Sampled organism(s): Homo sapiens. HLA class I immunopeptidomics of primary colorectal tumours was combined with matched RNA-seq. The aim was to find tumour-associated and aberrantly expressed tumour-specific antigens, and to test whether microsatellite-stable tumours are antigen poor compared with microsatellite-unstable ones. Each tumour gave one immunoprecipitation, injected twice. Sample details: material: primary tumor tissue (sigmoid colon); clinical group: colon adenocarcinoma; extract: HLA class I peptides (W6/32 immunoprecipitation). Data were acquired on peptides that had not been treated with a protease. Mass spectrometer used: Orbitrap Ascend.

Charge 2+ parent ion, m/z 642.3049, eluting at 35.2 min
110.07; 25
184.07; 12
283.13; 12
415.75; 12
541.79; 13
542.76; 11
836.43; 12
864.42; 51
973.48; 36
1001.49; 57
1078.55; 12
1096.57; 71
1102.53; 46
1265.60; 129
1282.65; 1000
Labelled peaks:
283.13	y(2)+ +TY
864.42	b(7)+
1001.49	b(8)+ +H
1102.53	b(9)+ +T
542.76	b(9)-H2O++
836.43	a(7)+
973.48	a(8)+
110.07	immonium H
Top candidate: SEYRQSLHTY
Probability correct: 90%
Molecular formula: C56H82N16O19
Monoisotopic mass: 1282.5942 Da
Mass error: +0.8 ppm
Bond coverage: 3 of 9
Protein match: Nucleolar protein 56 (NOP56, O00567)
Protein's organism: Homo sapiens
Precursor neutral mass: 1282.595 Da
Residues the ladder does not order: S1-L7